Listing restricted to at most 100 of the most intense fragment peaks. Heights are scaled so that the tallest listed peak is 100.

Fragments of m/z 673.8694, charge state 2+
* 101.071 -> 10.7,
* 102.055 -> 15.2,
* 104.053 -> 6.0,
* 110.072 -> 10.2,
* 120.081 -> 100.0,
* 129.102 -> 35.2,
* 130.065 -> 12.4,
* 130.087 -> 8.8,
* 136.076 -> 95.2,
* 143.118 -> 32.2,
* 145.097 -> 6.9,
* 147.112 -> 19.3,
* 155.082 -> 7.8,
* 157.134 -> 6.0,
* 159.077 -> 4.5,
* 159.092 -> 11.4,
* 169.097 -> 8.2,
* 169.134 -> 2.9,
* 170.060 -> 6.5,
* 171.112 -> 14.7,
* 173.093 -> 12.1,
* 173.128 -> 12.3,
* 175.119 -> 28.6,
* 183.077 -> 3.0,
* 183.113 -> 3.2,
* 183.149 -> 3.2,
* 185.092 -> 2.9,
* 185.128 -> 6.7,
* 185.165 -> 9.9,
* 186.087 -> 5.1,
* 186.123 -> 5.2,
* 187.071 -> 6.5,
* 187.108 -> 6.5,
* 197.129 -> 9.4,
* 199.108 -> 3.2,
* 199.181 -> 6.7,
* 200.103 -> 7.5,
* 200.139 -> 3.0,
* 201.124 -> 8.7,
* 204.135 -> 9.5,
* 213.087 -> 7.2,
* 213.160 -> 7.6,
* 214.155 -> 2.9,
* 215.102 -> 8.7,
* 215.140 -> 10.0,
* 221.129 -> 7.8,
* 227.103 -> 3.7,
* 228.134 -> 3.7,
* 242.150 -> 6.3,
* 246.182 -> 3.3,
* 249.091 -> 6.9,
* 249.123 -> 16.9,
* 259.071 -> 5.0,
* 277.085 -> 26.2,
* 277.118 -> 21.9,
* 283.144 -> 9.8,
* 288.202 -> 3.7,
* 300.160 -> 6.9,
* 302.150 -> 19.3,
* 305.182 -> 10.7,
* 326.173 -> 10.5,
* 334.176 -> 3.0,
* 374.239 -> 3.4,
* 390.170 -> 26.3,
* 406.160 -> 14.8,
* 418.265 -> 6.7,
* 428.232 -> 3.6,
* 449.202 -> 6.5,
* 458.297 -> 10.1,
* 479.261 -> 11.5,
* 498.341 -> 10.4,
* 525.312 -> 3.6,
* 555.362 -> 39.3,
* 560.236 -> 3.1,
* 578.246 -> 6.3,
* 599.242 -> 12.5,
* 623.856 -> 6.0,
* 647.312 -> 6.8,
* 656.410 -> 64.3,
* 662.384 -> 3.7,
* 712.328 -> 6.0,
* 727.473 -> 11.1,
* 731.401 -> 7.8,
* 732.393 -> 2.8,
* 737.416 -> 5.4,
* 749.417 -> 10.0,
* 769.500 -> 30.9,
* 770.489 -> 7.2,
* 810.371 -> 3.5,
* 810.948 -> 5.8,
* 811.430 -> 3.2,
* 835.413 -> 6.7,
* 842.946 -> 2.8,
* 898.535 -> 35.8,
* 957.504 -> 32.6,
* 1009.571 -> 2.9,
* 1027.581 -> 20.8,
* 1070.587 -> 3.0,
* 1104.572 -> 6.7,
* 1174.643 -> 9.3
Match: ATFEEITGPLLR [0.99]
Monoisotopic mass: 1345.7242 Da; Backbone bonds with an ion: 9 of 11; Source protein: Uncharacterized protein (FRAAL5893, Q0RDF1); Location: 275-286; Taxon: Frankia alni; Neutral mass: 1345.724 Da; Residues the ladder does not order: A1-T2, P9-L10
Annotation:
175.119	y1
288.202	y2
498.341	y4
555.362	y5
656.410	y6
769.500	y7
898.535	y8
1027.581	y9
1174.643	y10
173.093	b2
449.202	b4
578.246	b5
1009.571	y9-H2O
155.082	b2-H2O
302.150	b3-H2O
560.236	b5-H2O
145.097	a2
406.160	int FEE
102.055	Imm-E
120.081	Imm-F

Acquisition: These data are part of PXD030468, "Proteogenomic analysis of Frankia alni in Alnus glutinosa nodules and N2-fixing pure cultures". This one is from Frankia alni. Conditions of this sample: strain: ACN14a. Proteolysis was carried out with trypsin. Instrument: Q Exactive HF.